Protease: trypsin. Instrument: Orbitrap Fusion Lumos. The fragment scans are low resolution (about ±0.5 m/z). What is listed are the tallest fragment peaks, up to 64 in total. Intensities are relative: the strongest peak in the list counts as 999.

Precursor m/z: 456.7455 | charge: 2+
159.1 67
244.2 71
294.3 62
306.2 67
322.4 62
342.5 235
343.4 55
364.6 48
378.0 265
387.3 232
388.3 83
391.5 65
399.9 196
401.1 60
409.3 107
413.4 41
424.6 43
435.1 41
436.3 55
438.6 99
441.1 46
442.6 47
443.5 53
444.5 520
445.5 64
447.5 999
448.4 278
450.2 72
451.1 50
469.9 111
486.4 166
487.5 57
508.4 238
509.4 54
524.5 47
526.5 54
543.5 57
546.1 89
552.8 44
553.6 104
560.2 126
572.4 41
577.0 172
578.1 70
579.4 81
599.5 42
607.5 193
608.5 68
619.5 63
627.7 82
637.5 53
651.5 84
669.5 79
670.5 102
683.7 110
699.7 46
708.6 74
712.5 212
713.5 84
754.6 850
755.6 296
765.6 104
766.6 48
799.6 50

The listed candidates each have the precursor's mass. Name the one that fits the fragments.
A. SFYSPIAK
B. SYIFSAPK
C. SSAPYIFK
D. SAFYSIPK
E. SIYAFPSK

D
b and y ions matched: 2 for A, 5 for B, 5 for C, 10 for D and 5 for E.

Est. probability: 98%
Annotated peaks: 159.1 (b(2)), 244.2 (y(2)), 306.2 (b(3)), 378.0 (y(6)++), 444.5 (y(4)), 445.5 (y(4) isotope), 447.5 (precursor-H2O++), 607.5 (y(5)), 608.5 (y(5) isotope), 651.5 (b(6)-H2O), 669.5 (b(6)), 754.6 (y(6)), 755.6 (y(6) isotope)